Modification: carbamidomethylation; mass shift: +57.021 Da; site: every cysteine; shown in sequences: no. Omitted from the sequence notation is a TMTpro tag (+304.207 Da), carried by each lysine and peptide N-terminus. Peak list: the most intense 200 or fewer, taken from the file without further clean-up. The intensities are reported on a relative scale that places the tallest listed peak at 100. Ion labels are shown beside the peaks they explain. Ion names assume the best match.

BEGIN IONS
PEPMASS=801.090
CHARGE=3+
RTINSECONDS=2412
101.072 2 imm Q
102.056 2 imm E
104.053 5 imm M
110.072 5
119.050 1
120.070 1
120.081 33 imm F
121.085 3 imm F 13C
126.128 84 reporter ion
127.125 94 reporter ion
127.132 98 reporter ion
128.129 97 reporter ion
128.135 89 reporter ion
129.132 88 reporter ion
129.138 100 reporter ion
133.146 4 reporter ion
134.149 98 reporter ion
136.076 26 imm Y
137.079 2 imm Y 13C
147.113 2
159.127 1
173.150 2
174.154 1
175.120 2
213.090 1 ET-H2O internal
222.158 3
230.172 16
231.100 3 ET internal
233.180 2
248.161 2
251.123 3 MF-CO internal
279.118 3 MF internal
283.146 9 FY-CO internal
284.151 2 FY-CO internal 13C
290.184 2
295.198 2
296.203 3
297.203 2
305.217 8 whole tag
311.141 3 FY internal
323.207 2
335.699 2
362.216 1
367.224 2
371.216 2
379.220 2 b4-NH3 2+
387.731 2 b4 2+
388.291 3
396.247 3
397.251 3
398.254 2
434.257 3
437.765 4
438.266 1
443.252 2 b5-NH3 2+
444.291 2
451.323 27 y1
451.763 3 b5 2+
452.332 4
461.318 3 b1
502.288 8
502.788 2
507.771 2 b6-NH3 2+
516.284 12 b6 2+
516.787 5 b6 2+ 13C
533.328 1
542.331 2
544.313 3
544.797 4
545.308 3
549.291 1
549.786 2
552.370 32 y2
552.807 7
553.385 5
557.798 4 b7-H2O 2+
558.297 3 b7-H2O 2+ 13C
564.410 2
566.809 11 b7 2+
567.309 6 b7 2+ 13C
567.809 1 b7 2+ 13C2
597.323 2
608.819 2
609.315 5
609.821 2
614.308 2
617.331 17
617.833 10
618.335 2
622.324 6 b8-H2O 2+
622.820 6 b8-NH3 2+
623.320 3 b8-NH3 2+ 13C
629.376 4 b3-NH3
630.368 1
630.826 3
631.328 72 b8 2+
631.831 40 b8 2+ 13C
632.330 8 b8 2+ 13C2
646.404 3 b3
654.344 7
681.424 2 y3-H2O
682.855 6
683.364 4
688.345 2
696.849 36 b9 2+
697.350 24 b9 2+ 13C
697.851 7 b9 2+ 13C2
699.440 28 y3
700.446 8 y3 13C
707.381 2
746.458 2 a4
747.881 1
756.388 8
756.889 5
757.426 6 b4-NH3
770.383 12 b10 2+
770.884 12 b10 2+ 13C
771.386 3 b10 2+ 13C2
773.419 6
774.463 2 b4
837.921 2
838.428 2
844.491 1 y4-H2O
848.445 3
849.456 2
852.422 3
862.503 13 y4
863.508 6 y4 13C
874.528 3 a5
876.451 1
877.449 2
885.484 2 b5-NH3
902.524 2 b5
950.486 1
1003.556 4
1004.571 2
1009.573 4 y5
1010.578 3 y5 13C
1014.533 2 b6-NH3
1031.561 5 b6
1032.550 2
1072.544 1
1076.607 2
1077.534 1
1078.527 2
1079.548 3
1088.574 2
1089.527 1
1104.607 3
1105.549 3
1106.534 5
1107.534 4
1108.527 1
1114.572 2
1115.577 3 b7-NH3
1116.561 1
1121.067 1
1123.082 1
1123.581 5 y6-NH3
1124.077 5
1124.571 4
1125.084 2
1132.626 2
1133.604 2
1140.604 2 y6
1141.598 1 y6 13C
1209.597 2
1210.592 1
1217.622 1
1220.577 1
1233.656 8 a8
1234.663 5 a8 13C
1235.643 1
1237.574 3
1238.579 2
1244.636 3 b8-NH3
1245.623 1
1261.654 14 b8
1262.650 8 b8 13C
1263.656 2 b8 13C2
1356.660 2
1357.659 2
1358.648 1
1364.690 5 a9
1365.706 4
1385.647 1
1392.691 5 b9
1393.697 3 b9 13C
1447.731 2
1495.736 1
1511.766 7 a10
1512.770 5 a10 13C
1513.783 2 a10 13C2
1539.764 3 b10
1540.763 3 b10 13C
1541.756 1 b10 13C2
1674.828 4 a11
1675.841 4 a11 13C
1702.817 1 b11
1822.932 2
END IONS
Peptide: RANQQETEMFYFTK, 0.99
Theoretical neutral mass: 2400.2393 Da | Intensity explained: 82% | Protein: SLIT-ROBO Rho GTPase-activating protein 3 (Srgap3, Q812A2) | Location: 429-442 | Stretches of unproven order: A2-N3

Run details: organism=Mus musculus. The digesting enzyme was trypsin. MS used: Orbitrap Fusion Lumos.